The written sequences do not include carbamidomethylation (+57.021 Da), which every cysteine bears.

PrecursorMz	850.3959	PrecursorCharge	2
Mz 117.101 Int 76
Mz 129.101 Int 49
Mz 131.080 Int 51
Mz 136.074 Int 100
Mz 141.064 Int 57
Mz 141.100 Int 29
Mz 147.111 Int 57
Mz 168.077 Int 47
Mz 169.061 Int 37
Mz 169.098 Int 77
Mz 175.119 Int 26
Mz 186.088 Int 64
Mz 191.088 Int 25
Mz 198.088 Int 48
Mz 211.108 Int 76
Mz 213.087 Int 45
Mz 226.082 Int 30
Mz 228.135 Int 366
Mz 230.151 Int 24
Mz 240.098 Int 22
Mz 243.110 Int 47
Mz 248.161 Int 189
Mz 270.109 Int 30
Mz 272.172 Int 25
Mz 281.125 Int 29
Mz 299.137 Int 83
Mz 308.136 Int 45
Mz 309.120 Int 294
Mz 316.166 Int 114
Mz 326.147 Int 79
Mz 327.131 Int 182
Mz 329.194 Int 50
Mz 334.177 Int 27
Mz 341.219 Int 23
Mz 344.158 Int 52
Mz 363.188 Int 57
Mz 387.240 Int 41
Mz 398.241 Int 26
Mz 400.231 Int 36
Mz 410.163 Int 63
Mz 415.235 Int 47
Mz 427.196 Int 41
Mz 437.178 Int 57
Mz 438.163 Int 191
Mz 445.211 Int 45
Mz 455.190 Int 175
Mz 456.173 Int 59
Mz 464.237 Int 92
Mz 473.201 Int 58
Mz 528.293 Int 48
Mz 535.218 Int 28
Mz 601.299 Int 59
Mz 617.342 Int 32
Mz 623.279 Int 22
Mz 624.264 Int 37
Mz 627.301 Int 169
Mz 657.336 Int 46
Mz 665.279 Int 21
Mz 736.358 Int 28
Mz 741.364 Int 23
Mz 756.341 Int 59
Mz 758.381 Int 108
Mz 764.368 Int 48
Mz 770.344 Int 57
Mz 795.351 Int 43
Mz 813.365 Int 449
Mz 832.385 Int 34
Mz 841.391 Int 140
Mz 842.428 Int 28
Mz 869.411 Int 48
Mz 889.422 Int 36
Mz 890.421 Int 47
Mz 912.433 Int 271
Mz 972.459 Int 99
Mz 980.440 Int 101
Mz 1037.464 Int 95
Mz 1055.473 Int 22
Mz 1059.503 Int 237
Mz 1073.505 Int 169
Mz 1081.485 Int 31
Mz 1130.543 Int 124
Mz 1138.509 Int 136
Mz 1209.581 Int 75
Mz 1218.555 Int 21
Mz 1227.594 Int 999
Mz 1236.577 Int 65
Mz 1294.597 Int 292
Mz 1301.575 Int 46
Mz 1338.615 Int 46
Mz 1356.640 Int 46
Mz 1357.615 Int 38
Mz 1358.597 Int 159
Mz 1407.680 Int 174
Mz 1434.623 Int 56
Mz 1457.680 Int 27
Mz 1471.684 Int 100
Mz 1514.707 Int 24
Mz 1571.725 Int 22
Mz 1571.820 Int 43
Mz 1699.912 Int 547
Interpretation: QGGTEPAFVGEYTDTK
Posterior probability: 99%
Alternatives: nothing close
Modified residues: none
Elemental formula: C74H110N18O28
Precursor mass error: +2.1 ppm
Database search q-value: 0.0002
Source protein: peptide-methionine (R)-S-oxide reductase (msrB, A0ABY3Z119)
Residues: 26-41
Protein's organism: Streptomyces rimosus
Residues the ladder does not order: none
Annotation: y1 = 147.111; y2 = 248.161; y3 = 363.188; y4 = 464.237; y5 = 627.301; y6 = 756.341; y7 = 813.365; y8 = 912.433; y9 = 1059.503; y10 = 1130.543; y11 = 1227.594; y12 = 1356.640; y13 = 1457.680; y14 = 1514.707; y15 = 1571.725; b2 = 186.088; b3 = 243.110; b4 = 344.158; b5 = 473.201; y2-H2O = 230.151; y7-H2O = 795.351; y11-H2O = 1209.581; y12-H2O = 1338.615; b2-H2O = 168.077; b2-NH3 = 169.061; b3-NH3 = 226.082; b4-H2O = 326.147; b4-NH3 = 327.131; b5-H2O = 455.190; b5-NH3 = 456.173; b7-H2O = 623.279; b7-NH3 = 624.264; b8-H2O = 770.344; b9-H2O = 869.411; b11-H2O = 1055.473; b12-H2O = 1218.555; b14-H2O = 1434.623; precursor-H2O^2+ = 841.391; internal PA = 169.098; internal PAF = 316.166; internal PAFV = 415.235; internal EPAF = 445.211; internal PAFVGE = 601.299; Imm-Y = 136.074

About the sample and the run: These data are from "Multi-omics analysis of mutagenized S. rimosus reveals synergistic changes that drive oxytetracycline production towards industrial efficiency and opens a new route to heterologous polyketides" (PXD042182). Origin (species): Streptomyces rimosus subsp. rimosus. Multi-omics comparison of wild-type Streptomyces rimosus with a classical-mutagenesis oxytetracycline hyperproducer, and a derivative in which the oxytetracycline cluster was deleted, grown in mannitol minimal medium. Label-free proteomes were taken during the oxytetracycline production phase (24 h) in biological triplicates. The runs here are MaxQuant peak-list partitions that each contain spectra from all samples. Sample details: material: cells. The sample was digested using trypsin. Instrument for these spectra: Q Exactive HF. Fragment m/z values are singly charged equivalents where a charge could be assigned, and as recorded otherwise.